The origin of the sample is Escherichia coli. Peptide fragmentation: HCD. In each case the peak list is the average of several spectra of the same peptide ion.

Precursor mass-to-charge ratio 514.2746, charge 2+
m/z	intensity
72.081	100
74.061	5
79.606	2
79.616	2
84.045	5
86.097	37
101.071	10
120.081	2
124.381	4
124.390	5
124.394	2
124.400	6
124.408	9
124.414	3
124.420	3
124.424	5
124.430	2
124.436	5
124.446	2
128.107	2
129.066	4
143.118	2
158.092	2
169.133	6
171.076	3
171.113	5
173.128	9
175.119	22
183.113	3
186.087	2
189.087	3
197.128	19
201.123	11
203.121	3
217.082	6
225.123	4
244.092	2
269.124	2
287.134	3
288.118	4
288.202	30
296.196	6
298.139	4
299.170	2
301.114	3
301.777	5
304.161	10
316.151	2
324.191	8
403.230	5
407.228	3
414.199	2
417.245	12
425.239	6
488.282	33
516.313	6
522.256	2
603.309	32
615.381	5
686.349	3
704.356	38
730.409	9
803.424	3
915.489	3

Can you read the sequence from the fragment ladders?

The precursor at m/z 514.2746, charge 2+, has a neutral mass of 1026.535 Da.

y ladder as read from the C-terminus, with water plus a proton (19.018) as the base:
y1 175.119: +156.101 = R
y2 304.161: +129.042 = E
y3 417.245: +113.084 = L/I
y4 488.282: +71.037 = A
y5 603.309: +115.027 = D
y6 704.356: +101.047 = T
y7 803.424: +99.068 = V
Step from the last y ion to MH+: 224.12 = an open gap

Reading from the N-terminal end, the b series starts at a proton (1.007):
b 225.123: +224.116 = an open gap
b 324.191: +99.068 = V
b 425.239: +101.048 = T

So far the sequence reads [224.116 Da]VTDALER, with masses in place of the unread parts. Any L could be I.

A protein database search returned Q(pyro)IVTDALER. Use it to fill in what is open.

The gap of 224.116 is Q(pyro)I, calculated 224.116.
Calculated mass 1026.535 Da; observed 1026.535 Da.

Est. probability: 99%
Fragment assignments: 175.119 -> y1; 304.161 -> y2; 417.245 -> y3; 488.282 -> y4; 603.309 -> y5; 704.356 -> y6; 803.424 -> y7; 225.123 -> b2; 324.191 -> b3; 425.239 -> b4; 158.092 -> y1-NH3; 287.134 -> y2-NH3; 686.349 -> y6-H2O; 407.228 -> b4-H2O; 522.256 -> b5-H2O; 84.045 -> a1; 197.128 -> a2; 296.196 -> a3; 173.128 -> internal VT-CO; 183.113 -> internal VT-H2O; 189.087 -> internal TD-CO; 201.123 -> internal VT; 217.082 -> internal TD; 288.118 -> internal TDA; 298.139 -> internal VTD-H2O; 316.151 -> internal VTD; 72.081 -> immonium V; 74.061 -> immonium T; 86.097 -> immonium L/I